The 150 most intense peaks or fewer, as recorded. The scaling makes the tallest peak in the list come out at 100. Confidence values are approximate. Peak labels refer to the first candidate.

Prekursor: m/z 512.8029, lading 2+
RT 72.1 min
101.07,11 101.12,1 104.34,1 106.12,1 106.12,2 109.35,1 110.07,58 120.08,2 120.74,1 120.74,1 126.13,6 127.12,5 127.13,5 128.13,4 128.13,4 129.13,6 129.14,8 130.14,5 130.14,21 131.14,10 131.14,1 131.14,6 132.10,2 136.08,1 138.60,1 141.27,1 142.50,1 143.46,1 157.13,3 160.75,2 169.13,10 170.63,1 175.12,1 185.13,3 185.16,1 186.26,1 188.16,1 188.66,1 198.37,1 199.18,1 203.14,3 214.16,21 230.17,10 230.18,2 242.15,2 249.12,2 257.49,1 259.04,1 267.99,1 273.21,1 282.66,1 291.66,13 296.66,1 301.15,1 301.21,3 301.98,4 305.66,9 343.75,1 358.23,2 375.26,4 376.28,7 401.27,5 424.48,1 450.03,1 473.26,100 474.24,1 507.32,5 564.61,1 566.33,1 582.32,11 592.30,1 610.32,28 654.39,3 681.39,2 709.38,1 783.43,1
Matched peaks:
132.10 y1
203.14 y2
301.21 b1
358.23 b2
473.26 b3
610.32 b4
305.66 b4^2
709.38 b5
185.13 y2-H2O
592.30 b4-H2O
296.66 b4-H2O^2
273.21 a1
582.32 a4
681.39 a5
110.07 imm(H)
230.17 whole tag
126.13 reporter
127.12 reporter
127.13 reporter
128.13 reporter
128.13 reporter
129.13 reporter
129.14 reporter
130.14 reporter
130.14 reporter
131.14 reporter
131.14 reporter
131.14 reporter
Proposed peptides:
#1 (tmt)-AGDHVIAL (prob. 95%)
Modified residues: a TMT 6/10/11-plex tag on the N-terminus
Elemental formula: C43[13C]4H78N11[15N]O13
Theoretical neutral mass: 1023.5916 Da
Error: -0.3 ppm
Explained intensity: 71%
Backbone bonds with an ion: 7 of 7
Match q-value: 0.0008
From protein: Alcohol dehydrogenase class-3 (Fdh, P46415)
Organism: Drosophila melanogaster
Cleavage: one end was not made by the enzyme
Order not fixed by the main ion series: none

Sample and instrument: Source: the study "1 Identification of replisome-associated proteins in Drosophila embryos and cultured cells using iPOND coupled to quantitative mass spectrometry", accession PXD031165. The material is from Drosophila melanogaster. The proteins underwent trypsin digestion. Ion dissociation was performed by HCD.